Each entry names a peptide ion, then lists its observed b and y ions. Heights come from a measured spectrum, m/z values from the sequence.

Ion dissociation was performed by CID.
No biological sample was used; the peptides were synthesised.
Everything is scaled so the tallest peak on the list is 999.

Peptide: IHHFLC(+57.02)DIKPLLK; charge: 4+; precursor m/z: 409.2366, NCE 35
130.0746 30 b3+++
147.1128 19 y1+
179.0974 1 b4+++
187.1441 12 y3++
194.6082 6 b3++
200.1477 4 y5+++
216.7921 2 b5+++
235.6705 43 y4++
251.1503 54 b2+
260.1969 13 y2+
268.1424 10 b4++
270.1356 7 b6+++
276.1848 44 y7+++
299.7180 14 y5++
308.4779 43 b7+++
324.6844 47 b5++
329.5283 5 y8+++
356.2600 799 y6++
367.2230 11 y9+++
373.2809 32 y3+
388.2092 60 b3+
404.6998 19 b6++
413.7735 17 y7++
421.2219 9 b10+++
462.2133 999 b7++
470.3337 330 y4+
493.7888 73 y8++
496.6112 71 b12+++
507.6184 262 y12+++
518.7553 82 b8++
535.2776 24 b4+
550.3308 26 y9++
582.8028 8 b9++
598.4286 29 y5+
623.8651 23 y10++
631.3292 8 b10++
648.3616 41 b5+
687.8712 51 b11++
692.3945 5 y11++
711.5127 1 y6+
744.4132 8 b12++
808.3923 4 b6+
826.5397 4 y7+
923.4193 8 b7+
1036.5033 5 b8+

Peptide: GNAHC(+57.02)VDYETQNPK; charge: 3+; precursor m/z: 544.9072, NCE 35
172.0717 9 b2+
243.1088 15 b3+
244.1656 109 y2+
294.1610 107 y5++
320.1370 26 b6++
358.2085 167 y3+
377.6505 403 b7++
380.1677 34 b4+
440.2140 358 y7++
459.1822 653 b8++
486.2671 296 y4+
497.7274 79 y8++
523.7034 960 b9++
574.2273 305 b10++
587.3148 999 y5+
638.2566 147 b11++
639.2668 162 b6+
695.2780 151 b12++
695.8065 151 y11++
716.3574 400 y6+
731.3250 71 y12++
754.2937 361 b7+
788.3464 4 y13++
879.4207 162 y7+
917.3571 106 b8+
994.4476 16 y8+
1046.3997 45 b9+

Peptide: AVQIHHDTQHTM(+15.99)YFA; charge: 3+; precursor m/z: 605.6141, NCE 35
171.1128 1 b2+
237.1234 36 y2+
299.1714 8 b3+
343.6903 27 b6++
400.1867 10 y3+
401.2037 32 b7++
412.2554 3 b4+
451.7276 5 b8++
457.1973 1 y7++
507.7211 4 y8++
515.7569 3 b9++
547.2221 6 y4+
549.3143 23 b5+
584.2863 158 b10++
633.7640 10 y10++
634.8102 10 b11++
648.2698 5 y5+
686.3733 18 b6+
702.2935 21 y11++
708.3279 110 b12++
758.8355 46 y12++
785.3287 7 y6+
789.8596 999 b13++
801.4002 11 b7+
822.8648 139 y13++
863.3937 543 b14++
872.3990 26 y14++
913.3873 1 y7+
1014.4349 6 y8+
1030.5065 2 b9+
1129.4619 7 y9+
1167.5654 3 b10+
1266.5208 1 y10+
1268.6130 1 b11+
1403.5797 1 y11+

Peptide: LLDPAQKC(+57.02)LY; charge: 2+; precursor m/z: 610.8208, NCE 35
182.0812 41 y1+
227.1754 105 b2+
295.1652 56 y2+
342.2024 242 b3+
356.1783 1 y5++
383.7265 8 b7++
391.6969 5 y6++
439.2551 7 b4+
440.2233 126 y7++
455.1959 48 y3+
463.7419 185 b8++
497.7368 251 y8++
510.2922 47 b5+
520.2839 999 b9++
554.2788 26 y9++
583.2908 87 y4+
638.3508 129 b6+
711.3494 44 y5+
766.4457 33 b7+
782.3865 21 y6+
879.4393 476 y7+
926.4764 156 b8+
994.4662 290 y8+
1039.5604 208 b9+
1107.5503 5 y9+

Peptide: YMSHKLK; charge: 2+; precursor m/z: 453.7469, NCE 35
147.1128 44 y1+
260.1046 46 b4++
260.1969 46 y2+
263.1790 10 y4++
295.1111 174 b2+
306.6950 61 y5++
324.1521 3 b5++
372.2153 107 y6++
380.6942 13 b6++
382.1431 46 b3+
388.2918 63 y3+
519.2020 38 b4+
525.3508 107 y4+
612.3828 999 y5+
647.2970 96 b5+
743.4233 121 y6+
760.3810 213 b6+

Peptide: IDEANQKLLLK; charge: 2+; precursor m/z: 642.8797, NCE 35
229.1183 45 b2+
260.1969 83 y2+
307.7336 1 y5++
358.1609 39 b3+
373.2809 84 y3+
400.2009 6 b7++
428.7844 51 y7++
429.1980 51 b4+
456.7429 9 b8++
464.3029 110 y8++
486.3650 111 y4+
513.2849 13 b9++
528.8242 999 y9++
543.2409 29 b5+
569.8270 16 b10++
586.3377 452 y10++
614.4600 93 y5+
671.2995 38 b6+
742.5186 63 y6+
799.3945 34 b7+
856.5615 181 y7+
912.4785 112 b8+
927.5986 168 y8+
1025.5626 190 b9+
1056.6411 77 y9+
1138.6466 181 b10+
1171.6681 29 y10+

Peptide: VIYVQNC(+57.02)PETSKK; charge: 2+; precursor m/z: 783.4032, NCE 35
275.2078 15 y2+
345.1951 82 y6++
362.2398 114 y3+
376.2231 153 b3+
425.2104 64 y7++
463.2875 138 y4+
475.2915 92 b4+
482.2318 15 y8++
546.2611 117 y9++
592.3301 23 y5+
595.7953 206 y10++
603.3501 58 b5+
677.3270 999 y11++
689.3828 388 y6+
710.3505 183 b12++
717.3930 141 b6+
733.8690 106 y12++
849.4135 230 y7+
877.4236 115 b7+
963.4564 474 y8+
1091.5150 262 y9+
1103.5190 67 b9+
1190.5834 238 y10+
1291.5988 13 b11+
1353.6467 103 y11+
1419.6937 32 b12+

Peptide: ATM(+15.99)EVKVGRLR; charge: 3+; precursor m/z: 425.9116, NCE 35
173.0921 129 b2+
175.1190 33 y1+
251.1664 28 y4++
288.2030 12 y2+
300.7007 60 y5++
320.1275 18 b3+
338.6703 3 b6++
364.7481 124 y6++
388.2046 19 b7++
414.2823 500 y7++
416.7153 39 b8++
444.3041 3 y3+
449.1701 22 b4+
478.8036 461 y8++
494.7658 8 b9++
501.3256 33 y4+
548.2385 13 b5+
551.3079 15 b10++
552.3214 999 y9++
600.3940 8 y5+
602.8452 83 y10++
676.3334 17 b6+
728.4890 1 y6+
775.4019 3 b7+
832.4233 1 b8+

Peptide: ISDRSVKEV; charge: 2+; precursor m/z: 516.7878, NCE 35
201.1234 14 b2+
247.1288 24 y2+
281.1658 1 y5++
316.1503 8 b3+
359.2163 58 y6++
375.2238 59 y3+
393.7271 82 b7++
416.7298 19 y7++
458.2484 999 b8++
460.2458 97 y8++
472.2514 19 b4+
474.2922 5 y4+
559.2834 15 b5+
561.3243 6 y5+
658.3519 192 b6+
717.4254 27 y6+
786.4468 416 b7+
832.4523 26 y7+
915.4894 8 b8+
919.4843 26 y8+

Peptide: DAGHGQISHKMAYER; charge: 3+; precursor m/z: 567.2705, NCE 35
175.1190 51 y1+
187.0713 25 b2+
234.1161 9 y3++
244.0928 13 b3+
269.6346 3 y4++
304.1616 11 y2+
335.1549 6 y5++
340.1616 3 b7++
381.1517 114 b4+
399.2024 80 y6++
438.1732 110 b5+
452.2070 72 b9++
467.2249 107 y3+
467.7318 107 y7++
511.2478 152 y8++
516.2545 382 b10++
538.2620 172 y4+
581.7747 94 b11++
617.2933 60 b12++
631.8192 41 y10++
660.3299 999 y11++
669.3025 526 y5+
679.3158 70 b7+
698.8250 17 b13++
728.8593 178 y12++
757.3701 246 y13++
763.3463 182 b14++
766.3478 48 b8+
792.8886 5 y14++
797.3975 175 y6+
903.4067 68 b9+
934.4564 32 y7+
1021.4884 9 y8+
1031.5017 2 b10+
1262.6310 1 y10+

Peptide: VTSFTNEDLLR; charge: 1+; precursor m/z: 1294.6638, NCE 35
401.2871 999 y3+
435.2238 9 b4+
516.3140 676 y4+
536.2715 23 b5+
645.3566 190 y5+
650.3144 13 b6+
759.3995 193 y6+
779.3570 43 b7+
860.4472 242 y7+
894.3840 201 b8+
1007.4680 311 b9+
1007.5156 311 y8+
1094.5476 352 y9+
1120.5521 94 b10+
1195.5953 48 y10+

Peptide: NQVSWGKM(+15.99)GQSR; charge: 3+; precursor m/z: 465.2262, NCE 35
175.1190 2 y1+
224.1192 1 y4++
243.1088 131 b2+
262.1510 7 y2+
297.6368 20 y5++
342.1772 61 b3+
361.6843 13 y6++
390.1951 113 y7++
390.2096 113 y3+
400.7061 17 b7++
429.2092 21 b4+
447.2310 26 y4+
474.2238 3 b8++
483.2347 73 y8++
502.7346 3 b9++
526.7507 271 y9++
576.2849 999 y10++
594.2664 21 y5+
610.2798 3 b11++
615.2885 4 b5+
640.3142 27 y11++
672.3100 2 b6+
779.3829 2 y7+
800.4050 5 b7+
947.4404 1 b8+
965.4622 1 y8+